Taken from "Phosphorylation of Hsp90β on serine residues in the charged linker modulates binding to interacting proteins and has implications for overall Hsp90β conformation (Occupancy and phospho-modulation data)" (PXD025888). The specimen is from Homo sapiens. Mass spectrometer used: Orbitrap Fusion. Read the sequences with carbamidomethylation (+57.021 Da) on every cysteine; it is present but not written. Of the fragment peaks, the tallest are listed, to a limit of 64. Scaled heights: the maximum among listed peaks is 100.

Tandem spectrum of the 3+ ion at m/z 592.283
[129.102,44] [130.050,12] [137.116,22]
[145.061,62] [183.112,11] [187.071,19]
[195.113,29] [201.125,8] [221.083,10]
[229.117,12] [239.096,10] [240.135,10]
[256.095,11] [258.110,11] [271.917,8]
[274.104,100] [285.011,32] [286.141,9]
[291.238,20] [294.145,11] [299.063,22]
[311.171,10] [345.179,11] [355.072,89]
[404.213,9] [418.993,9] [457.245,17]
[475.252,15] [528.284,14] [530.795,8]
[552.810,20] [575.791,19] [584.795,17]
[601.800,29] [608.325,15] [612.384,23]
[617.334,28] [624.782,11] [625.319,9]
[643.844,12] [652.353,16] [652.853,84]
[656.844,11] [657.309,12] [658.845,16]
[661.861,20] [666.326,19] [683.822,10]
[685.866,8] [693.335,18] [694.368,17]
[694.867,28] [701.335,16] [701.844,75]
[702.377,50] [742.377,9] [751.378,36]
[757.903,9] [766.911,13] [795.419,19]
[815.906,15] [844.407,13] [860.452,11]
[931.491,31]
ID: SGEVAEGEAR[Label:13C(6)15N(4)]S[Phospho]PSHK[Label:13C(6)15N(2)]K[Label:13C(6)15N(2)] (confidence 95%)
Modified residues: a heavy SILAC label on R10, phosphorylation on S11, a heavy SILAC label on K15 and a heavy SILAC label on K16 | Share of listed intensity explained: 53% | Bond coverage: 8 of 15 | Protein: E3 SUMO-protein ligase CBX4 (CBX4, O00257) | Residues: 281-296 | Taxon: Homo sapiens | Measured neutral mass: 1773.827 Da | Order not fixed by the main ion series: G7-S11, P12-H14
Interpreted peaks:
y2+: 291.238
y5+: 612.384
y10++: 601.800
y11++: 666.326
y12++: 701.844
y13++: 751.378
y14++: 815.906
y15++: 844.407
b2+: 145.061
b3+: 274.104
y1-H2O+: 137.116
y10-H3PO4++: 552.810
y11-H3PO4++: 617.334
y11-H2O++: 657.309
y12-H3PO4++: 652.853
y12-NH3++: 693.335
y13-H3PO4++: 702.377
y13-H2O++: 742.377
y14-H3PO4++: 766.911
y15-H3PO4++: 795.419
b3-H2O+: 256.095
int GE: 187.071
int EV-CO: 201.125
int EV: 229.117
int AEG: 258.110
int GEV: 286.141